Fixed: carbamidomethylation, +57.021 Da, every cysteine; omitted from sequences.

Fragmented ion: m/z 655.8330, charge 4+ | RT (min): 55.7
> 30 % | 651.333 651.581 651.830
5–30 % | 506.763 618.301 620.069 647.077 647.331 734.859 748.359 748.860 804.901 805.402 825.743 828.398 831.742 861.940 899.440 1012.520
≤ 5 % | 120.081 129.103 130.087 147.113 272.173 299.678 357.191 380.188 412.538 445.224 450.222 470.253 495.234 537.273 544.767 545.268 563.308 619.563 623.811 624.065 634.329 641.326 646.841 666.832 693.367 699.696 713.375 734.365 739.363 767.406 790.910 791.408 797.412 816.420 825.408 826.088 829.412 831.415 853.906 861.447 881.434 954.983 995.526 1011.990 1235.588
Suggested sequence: SGSHRPHTEVFPYILADDKWHK (near certain, 99%)
Formula: C120H174N34O33; Theoretical neutral mass: 2619.2983 Da; Backbone bonds with an ion: 14 of 21
Fragment assignments:
120.081 immonium F
129.103 y1-H2O
130.087 y1-NH3
147.113 y1
299.678 y4(2+)
357.191 y5(2+)
380.188 b7(2+)
412.538 b11(3+)
450.222 y7(2+)
470.253 y3
495.234 b9(2+)
506.763 y8(2+)
544.767 b10(2+)
545.268 b10(2+) isotope
563.308 y9(2+)
618.301 b11(2+)
651.333 prec-H2O(4+)
651.581 prec-NH3(4+)
651.830 prec-NH3(4+) isotope
666.832 b12(2+)
693.367 y11(2+)
713.375 y5
739.363 b13-H2O(2+)
748.359 b13(2+)
748.860 b13(2+) isotope
804.901 b14(2+)
805.402 b14(2+) isotope
825.408 b21(3+)
825.743 b21(3+) isotope
826.088 y20(3+)
828.398 y6
861.447 b15(2+)
881.434 y7-H2O
899.440 y7
1011.990 b18(2+)
1012.520 y8
1235.588 b11

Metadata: Species sampled: Homo sapiens. Enzyme used for proteolysis: trypsin. Note that fragmentation was by HCD.